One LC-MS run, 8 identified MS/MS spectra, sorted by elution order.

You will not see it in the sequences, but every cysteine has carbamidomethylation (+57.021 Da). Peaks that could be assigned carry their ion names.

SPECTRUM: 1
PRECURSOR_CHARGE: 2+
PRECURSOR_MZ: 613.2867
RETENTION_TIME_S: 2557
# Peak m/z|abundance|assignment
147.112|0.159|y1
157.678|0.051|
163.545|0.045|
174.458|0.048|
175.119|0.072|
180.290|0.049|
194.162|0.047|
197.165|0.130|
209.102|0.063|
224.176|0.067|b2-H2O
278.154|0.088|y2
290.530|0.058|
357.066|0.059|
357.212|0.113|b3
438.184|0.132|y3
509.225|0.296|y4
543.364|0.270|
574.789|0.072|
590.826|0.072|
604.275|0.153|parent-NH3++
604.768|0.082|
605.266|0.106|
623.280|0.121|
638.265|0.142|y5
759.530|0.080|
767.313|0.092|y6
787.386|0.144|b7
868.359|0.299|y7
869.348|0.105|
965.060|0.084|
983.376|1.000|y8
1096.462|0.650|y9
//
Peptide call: KLDTEEACMK picked at isotope +1 - firm
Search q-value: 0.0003; Observed mass: 1224.559 Da (M+1 peak)

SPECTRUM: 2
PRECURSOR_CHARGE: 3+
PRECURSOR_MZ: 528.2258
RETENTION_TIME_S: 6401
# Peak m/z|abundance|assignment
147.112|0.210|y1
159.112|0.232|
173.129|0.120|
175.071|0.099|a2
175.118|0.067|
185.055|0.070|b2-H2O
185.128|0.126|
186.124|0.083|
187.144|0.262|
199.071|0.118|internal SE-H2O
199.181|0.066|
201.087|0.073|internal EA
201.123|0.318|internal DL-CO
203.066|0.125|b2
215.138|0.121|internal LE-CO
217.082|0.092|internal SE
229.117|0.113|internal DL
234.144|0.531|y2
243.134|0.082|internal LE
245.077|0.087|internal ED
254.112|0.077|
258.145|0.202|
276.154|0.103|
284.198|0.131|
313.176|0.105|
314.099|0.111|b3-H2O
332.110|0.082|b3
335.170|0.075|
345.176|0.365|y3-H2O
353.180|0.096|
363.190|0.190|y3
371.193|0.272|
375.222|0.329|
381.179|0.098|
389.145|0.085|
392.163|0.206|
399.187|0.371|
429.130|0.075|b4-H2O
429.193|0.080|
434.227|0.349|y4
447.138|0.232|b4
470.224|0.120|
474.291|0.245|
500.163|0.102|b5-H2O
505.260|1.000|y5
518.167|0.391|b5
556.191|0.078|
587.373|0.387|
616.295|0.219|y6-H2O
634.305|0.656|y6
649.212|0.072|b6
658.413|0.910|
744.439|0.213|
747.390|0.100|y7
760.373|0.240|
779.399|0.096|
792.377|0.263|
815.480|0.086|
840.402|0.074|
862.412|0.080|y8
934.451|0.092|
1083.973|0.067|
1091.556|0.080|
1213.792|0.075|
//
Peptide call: DSEDAMADLEAAESK picked at isotope +1 - firm
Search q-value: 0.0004; Observed mass: 1581.656 Da (M+1 peak)

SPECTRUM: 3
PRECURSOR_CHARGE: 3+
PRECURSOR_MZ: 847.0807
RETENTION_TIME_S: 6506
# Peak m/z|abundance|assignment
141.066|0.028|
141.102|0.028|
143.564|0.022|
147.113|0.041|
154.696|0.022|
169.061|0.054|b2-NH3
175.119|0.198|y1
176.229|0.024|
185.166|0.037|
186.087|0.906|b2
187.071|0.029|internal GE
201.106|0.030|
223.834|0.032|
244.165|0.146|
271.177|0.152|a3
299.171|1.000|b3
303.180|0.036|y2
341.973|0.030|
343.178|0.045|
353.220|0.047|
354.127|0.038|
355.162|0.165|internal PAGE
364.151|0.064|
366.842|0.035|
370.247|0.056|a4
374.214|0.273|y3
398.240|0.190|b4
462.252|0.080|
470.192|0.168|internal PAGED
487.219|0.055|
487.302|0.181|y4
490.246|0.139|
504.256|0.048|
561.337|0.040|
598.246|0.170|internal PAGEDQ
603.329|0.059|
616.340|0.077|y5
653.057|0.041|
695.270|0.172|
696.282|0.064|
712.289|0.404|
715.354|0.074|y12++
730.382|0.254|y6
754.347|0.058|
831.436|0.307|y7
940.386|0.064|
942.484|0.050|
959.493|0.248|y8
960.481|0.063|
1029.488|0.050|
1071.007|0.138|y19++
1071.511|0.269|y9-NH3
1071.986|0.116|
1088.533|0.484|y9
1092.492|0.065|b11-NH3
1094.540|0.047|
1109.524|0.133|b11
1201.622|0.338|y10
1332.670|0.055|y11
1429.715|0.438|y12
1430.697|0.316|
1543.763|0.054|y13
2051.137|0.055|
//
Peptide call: ANLVPAGEDQNPMIEQTNEIAQR picked at isotope +1 - firm
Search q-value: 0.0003; Observed mass: 2538.220 Da (M+1 peak)

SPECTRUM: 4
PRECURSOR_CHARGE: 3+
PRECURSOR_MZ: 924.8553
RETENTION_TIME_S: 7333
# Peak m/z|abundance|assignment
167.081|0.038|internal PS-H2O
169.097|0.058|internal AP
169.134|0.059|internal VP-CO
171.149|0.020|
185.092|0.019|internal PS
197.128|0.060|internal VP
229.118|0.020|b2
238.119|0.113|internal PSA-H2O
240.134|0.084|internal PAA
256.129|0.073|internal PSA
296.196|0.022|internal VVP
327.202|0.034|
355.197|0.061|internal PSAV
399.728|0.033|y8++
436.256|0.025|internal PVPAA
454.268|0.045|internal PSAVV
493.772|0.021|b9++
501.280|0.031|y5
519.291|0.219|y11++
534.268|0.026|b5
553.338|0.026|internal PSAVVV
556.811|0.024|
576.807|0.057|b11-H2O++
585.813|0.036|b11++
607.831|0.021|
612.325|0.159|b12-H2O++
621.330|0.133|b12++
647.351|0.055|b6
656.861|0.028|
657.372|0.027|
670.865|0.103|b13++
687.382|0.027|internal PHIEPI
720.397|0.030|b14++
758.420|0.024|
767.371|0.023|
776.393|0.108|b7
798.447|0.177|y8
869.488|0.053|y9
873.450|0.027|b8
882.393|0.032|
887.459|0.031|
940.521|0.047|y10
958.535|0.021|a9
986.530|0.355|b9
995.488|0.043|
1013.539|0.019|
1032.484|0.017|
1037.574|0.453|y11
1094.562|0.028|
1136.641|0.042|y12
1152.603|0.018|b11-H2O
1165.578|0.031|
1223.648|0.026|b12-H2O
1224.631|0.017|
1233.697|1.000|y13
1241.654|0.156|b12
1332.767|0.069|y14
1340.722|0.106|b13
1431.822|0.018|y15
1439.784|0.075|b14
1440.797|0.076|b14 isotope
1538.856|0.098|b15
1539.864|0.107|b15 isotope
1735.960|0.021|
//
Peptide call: VEAPHIEPIPSAVVVPVPAAPTVSAAPR picked at isotope +1 - firm
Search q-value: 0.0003; Observed mass: 2771.544 Da (M+1 peak)

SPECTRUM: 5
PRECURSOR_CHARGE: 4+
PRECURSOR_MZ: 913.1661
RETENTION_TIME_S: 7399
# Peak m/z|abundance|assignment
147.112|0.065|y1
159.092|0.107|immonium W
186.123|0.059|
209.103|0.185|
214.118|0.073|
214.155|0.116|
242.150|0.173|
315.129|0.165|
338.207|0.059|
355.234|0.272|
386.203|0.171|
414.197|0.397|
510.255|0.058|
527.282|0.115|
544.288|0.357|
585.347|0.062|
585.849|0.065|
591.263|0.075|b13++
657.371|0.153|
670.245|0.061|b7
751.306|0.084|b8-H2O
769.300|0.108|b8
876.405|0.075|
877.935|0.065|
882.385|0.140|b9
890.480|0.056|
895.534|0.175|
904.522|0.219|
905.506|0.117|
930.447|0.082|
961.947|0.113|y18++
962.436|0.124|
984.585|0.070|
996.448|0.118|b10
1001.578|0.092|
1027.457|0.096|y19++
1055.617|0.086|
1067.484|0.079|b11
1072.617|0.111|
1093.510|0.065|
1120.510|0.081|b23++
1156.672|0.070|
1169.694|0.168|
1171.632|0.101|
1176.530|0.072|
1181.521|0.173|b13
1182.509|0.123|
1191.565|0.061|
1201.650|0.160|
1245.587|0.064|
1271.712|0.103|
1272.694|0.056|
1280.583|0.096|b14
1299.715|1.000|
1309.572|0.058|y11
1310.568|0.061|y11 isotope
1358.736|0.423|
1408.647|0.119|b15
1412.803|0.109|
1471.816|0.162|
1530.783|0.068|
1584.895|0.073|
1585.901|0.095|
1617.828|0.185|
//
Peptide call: DSGGHESVINAGGVQWMTAGDGLVHEEVSSAEFM[+15.9949]K picked at isotope +2 - good
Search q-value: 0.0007; Observed mass: 3648.635 Da (M+2 peak)

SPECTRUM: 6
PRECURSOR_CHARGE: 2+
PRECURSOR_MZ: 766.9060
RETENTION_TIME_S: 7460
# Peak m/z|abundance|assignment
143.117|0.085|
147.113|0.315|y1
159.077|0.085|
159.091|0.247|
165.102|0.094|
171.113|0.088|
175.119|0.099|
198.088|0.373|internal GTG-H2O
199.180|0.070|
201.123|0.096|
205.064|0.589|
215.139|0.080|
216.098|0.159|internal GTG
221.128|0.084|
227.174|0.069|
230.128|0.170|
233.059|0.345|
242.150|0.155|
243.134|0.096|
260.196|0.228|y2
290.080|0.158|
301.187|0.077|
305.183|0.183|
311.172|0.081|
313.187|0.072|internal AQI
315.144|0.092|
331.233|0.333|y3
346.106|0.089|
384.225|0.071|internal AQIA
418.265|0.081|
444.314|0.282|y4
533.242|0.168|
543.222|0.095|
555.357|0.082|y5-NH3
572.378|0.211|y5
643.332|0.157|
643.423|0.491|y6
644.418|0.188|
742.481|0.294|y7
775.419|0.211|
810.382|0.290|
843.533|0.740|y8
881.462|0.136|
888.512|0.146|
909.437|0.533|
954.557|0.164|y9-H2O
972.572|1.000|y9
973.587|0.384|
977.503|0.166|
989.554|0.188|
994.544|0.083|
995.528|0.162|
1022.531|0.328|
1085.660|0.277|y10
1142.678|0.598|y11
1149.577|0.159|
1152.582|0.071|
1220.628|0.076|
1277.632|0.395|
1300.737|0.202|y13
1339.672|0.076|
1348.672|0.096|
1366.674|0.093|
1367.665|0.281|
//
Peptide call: ACGTGLETVAQIALK picked at isotope +1 - good
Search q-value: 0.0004; Observed mass: 1531.797 Da (M+1 peak)

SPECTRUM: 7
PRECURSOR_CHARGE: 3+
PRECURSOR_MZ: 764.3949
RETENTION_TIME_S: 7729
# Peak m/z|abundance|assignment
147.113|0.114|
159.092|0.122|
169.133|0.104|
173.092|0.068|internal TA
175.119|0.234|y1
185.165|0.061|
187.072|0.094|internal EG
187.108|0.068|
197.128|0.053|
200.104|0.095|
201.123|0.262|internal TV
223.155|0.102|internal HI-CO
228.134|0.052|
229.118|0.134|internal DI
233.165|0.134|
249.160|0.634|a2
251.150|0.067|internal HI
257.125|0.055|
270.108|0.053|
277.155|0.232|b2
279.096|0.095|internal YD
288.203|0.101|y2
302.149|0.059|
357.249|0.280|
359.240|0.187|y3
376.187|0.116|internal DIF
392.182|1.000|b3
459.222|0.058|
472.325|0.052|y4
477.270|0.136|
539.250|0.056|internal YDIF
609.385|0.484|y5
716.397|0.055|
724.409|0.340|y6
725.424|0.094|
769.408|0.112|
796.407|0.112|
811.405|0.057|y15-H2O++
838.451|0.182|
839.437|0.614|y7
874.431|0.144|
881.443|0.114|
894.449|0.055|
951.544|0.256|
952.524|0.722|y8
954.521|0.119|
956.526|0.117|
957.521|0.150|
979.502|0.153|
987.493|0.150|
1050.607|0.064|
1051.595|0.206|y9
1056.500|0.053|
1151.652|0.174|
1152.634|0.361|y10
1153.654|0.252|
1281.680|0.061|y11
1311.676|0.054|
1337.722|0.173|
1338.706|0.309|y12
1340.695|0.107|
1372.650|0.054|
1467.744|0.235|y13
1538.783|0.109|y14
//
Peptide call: IYDIFTAEGETVLN[+0.9840]DHIALR - good
Observed mass: 2290.163 Da

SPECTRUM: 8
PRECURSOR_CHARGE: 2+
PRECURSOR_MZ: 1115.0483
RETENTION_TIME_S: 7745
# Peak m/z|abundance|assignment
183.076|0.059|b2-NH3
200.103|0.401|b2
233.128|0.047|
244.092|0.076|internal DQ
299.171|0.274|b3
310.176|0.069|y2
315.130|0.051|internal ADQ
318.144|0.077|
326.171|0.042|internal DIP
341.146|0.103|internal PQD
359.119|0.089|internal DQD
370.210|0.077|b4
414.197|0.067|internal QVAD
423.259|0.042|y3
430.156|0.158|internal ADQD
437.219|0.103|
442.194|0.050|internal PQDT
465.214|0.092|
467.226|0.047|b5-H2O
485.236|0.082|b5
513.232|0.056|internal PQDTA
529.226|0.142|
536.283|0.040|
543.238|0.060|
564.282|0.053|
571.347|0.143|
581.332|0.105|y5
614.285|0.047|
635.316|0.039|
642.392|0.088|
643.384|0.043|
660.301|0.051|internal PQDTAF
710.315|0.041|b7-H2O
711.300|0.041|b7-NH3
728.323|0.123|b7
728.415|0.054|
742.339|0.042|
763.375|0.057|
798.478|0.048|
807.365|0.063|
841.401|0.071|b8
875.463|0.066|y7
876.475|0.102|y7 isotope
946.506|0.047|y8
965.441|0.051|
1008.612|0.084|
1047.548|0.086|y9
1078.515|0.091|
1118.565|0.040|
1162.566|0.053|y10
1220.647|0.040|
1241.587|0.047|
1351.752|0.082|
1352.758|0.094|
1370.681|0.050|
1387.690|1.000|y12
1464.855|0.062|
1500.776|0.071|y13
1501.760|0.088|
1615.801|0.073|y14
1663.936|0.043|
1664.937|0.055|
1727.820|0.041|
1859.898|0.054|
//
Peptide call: AQVADQDIPQDTAFFSALYK picked at isotope +1 - firm
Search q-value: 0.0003; Observed mass: 2228.082 Da (M+1 peak)

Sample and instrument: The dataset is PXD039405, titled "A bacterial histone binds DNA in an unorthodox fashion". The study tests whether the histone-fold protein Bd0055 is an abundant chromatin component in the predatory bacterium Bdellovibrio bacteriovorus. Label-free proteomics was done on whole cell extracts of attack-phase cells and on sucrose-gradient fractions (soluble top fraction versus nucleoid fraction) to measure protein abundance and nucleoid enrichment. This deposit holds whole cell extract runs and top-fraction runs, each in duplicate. The sample: organism: Bdellovibrio bacteriovorus; material: cells; extract: whole cell extract; method: Q Exactive, HCD, 120 min gradient. Peptides were generated by digestion with trypsin. Peptide fragmentation: HCD.